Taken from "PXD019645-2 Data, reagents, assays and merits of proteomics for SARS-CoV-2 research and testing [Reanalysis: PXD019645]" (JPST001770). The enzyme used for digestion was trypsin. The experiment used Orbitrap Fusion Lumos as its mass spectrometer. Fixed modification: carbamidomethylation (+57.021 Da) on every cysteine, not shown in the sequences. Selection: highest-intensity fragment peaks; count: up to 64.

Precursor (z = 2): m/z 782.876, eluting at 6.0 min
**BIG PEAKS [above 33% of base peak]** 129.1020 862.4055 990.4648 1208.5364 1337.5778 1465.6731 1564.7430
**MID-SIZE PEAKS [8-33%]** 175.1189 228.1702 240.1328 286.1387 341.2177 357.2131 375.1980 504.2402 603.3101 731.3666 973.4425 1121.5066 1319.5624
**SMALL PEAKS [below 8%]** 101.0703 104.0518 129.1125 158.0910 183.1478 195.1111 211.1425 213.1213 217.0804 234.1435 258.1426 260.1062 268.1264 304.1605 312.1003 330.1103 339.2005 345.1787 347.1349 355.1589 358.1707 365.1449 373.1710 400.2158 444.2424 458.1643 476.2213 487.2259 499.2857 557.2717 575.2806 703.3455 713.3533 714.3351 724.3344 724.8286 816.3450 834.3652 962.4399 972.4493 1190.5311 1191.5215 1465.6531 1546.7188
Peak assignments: 175.12 y1 +R; 304.16 y2 +E; 375.20 y3 +A; 504.24 y4 +E; 603.31 y5 +V; 731.37 y6 +Q; 862.41 y7 +M; 990.46 y8 +Q; 1121.51 y9 +M; 1208.54 y10 +S; 1337.58 y11 +E; 1465.67 y12 +K; 228.17 b2 +VK; 357.21 b3 +E; 444.24 b4 +S; 575.28 b5 +M; 703.35 b6 +Q; 962.44 b8 +MQ; 158.09 y1-NH3; 358.17 y3-NH3; 713.35 y6-H2O; 714.34 y6-NH3; 972.45 y8-H2O; 973.44 y8-NH3; 487.23 y8-NH3 2+; 1319.56 y11-H2O; 724.33 y12-H2O 2+; 724.83 y12-NH3 2+; 211.14 b2-NH3; 339.20 b3-H2O; 557.27 b5-H2O; 1564.74 prec; 217.08 internal-ES; 240.13 internal-KE-H2O; 258.14 internal-KE; 260.11 internal-MQ; 345.18 internal-KES; 347.13 internal-SMQ; 101.07 imm(Q); 104.05 imm(M); 129.11 imm(R)
Best match: VKESMQMQVEAER (prob. 99%)
Mods: none | Explained intensity: 75% | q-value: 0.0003